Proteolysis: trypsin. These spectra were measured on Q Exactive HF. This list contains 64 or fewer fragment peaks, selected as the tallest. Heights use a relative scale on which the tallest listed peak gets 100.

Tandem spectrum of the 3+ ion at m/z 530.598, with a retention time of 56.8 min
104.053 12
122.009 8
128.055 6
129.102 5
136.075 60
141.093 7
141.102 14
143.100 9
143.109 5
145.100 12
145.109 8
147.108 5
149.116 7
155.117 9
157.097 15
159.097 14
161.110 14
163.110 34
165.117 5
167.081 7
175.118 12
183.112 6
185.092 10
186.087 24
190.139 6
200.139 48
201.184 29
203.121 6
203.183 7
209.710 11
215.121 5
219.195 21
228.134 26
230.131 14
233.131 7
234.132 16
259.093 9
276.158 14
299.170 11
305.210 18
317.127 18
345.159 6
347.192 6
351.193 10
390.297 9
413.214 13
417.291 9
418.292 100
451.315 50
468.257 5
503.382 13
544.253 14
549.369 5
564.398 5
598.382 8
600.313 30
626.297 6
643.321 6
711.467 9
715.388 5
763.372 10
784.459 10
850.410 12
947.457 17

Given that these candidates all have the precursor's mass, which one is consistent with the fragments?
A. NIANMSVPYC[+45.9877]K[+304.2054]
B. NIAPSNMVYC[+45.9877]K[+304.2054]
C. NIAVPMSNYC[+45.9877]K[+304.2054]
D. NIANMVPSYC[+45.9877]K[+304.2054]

The peptide is NIANMVPSYC[+45.9877]K[+304.2054] (D). Per candidate, the matched b and y ions number 7 for A, 5 for B, 5 for C and 10 for D.

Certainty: very strong, 99%
Peaks accounted for:
mz,ion
104.053,immonium M
136.075,immonium Y
200.139,a2
228.134,b2
299.170,b3
305.210,tag ion
317.127,int ANM
345.159,int NMV
413.214,b4
451.315,y1
544.253,b5
600.313,y2
626.297,b6-NH3
643.321,b6
763.372,y3
850.410,y4
947.457,y5